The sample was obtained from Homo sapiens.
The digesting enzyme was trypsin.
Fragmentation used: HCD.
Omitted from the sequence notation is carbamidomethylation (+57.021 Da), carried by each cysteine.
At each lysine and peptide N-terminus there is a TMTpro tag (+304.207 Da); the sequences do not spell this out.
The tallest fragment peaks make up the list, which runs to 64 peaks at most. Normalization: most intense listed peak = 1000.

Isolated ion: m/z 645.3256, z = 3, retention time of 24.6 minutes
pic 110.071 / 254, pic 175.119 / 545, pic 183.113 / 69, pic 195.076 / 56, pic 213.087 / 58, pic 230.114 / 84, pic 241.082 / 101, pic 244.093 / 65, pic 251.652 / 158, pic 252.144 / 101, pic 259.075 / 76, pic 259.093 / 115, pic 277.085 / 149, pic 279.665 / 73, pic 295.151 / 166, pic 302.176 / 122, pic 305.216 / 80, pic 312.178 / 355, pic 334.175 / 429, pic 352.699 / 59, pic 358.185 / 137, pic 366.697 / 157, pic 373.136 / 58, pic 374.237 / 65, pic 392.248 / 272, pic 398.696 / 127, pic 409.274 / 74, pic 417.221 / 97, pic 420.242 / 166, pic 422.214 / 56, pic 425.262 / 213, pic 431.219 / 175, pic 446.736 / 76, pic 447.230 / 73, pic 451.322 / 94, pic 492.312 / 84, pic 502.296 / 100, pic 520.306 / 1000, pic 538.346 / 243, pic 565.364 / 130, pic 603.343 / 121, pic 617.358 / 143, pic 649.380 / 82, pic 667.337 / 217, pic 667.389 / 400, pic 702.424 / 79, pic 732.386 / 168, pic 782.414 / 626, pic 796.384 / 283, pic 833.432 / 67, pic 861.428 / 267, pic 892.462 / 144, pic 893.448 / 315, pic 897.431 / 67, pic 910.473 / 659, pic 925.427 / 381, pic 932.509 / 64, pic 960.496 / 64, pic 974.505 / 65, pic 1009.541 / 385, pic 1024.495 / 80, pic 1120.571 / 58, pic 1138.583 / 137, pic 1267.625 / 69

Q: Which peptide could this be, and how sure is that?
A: SQM[+15.9949]EEVQDELIHR
Match confidence: confident
Alternative assignments: nothing close

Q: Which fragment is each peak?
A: 175.119: y1, 312.178: y2, 425.262: y3, 538.346: y4, 667.389: y5, 782.414: y6, 910.473: y7, 1009.541: y8, 1138.583: y9, 1267.625: y10, 392.248: b1, 520.306: b2, 667.337: b3, 796.384: b4, 925.427: b5, 1024.495: b6, 295.151: y2-NH3, 649.380: y5-H2O, 892.462: y7-H2O, 893.448: y7-NH3, 446.736: y7-H2O²⁺, 447.230: y7-NH3²⁺, 1120.571: y9-H2O, 502.296: b2-H2O, 603.343: b3-CH4SO, 732.386: b4-CH4SO, 861.428: b5-CH4SO, 960.496: b6-CH4SO, 492.312: a2, 897.431: a5, 241.082: internal-EE-H2O, 244.093: internal-QD, 259.075: internal-M[+15.9949]E-H2O, 259.093: internal-EE, 277.085: internal-M[+15.9949]E, 373.136: internal-QDE, 110.071: imm. H, 305.216: cleaved tag

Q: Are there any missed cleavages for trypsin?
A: The peptide contains none.